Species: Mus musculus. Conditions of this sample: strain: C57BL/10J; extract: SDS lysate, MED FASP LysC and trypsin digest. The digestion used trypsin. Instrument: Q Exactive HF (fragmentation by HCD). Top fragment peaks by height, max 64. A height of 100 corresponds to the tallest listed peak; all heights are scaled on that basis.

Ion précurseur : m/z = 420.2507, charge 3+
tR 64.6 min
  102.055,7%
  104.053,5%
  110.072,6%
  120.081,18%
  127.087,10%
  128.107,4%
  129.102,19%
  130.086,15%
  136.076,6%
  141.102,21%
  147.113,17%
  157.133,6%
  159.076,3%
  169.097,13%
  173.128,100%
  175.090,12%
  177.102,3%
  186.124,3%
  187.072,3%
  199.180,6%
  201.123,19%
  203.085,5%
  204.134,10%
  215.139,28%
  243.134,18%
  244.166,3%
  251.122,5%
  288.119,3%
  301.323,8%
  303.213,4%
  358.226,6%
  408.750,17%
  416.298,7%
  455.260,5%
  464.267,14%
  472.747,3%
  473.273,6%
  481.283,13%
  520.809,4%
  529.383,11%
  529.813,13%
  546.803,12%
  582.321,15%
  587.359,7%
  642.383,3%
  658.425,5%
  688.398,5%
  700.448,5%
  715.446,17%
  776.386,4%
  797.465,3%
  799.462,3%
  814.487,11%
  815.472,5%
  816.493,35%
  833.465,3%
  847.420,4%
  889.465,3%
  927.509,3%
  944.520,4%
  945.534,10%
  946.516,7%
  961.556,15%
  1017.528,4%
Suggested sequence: SLLETGELLRK (confidence 0.99)
PTMs: none
Formula: C55H99N15O18
Theoretical neutral mass: 1257.7293 Da
Cleavages seen: 9 of 10
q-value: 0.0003
Protein: N-alpha-acetyltransferase 25, NatB auxiliary subunit (Naa25, Q8BWZ3)
Taxon: Mus musculus
Observed mass: 1257.730 Da
Cleavage: one end was not made by the enzyme
Order not fixed by the main ion series: S1-L2
Fragment ions:
  102.055,7% <immonium E>
  104.053,5% <?>
  110.072,6% <?>
  120.081,18% <?>
  127.087,10% <?>
  128.107,4% <?>
  129.102,19% <y1-H2O>
  130.086,15% <y1-NH3>
  136.076,6% <?>
  141.102,21% <?>
  147.113,17% <y1>
  157.133,6% <?>
  159.076,3% <int(TG)>
  169.097,13% <?>
  173.128,100% <a2>
  175.090,12% <?>
  177.102,3% <?>
  186.124,3% <?>
  187.072,3% <int(GE)>
  199.180,6% <?>
  201.123,19% <b2>
  203.085,5% <?>
  204.134,10% <?>
  215.139,28% <int(LE-CO)>
  243.134,18% <int(LE)>
  244.166,3% <?>
  251.122,5% <?>
  288.119,3% <int(ETG)>
  301.323,8% <?>
  303.213,4% <y2>
  358.226,6% <y6++>
  408.750,17% <y7++>
  416.298,7% <y3>
  455.260,5% <?>
  464.267,14% <y8-H2O++>
  472.747,3% <?>
  473.273,6% <y8++>
  481.283,13% <?>
  520.809,4% <y9-H2O++>
  529.383,11% <y4>
  529.813,13% <y9++>
  546.803,12% <?>
  582.321,15% <?>
  587.359,7% <?>
  642.383,3% <?>
  658.425,5% <y5>
  688.398,5% <?>
  700.448,5% <?>
  715.446,17% <y6>
  776.386,4% <?>
  797.465,3% <?>
  799.462,3% <y7-NH3>
  814.487,11% <?>
  815.472,5% <?>
  816.493,35% <y7>
  833.465,3% <?>
  847.420,4% <?>
  889.465,3% <?>
  927.509,3% <?>
  944.520,4% <?>
  945.534,10% <y8>
  946.516,7% <?>
  961.556,15% <?>
  1017.528,4% <?>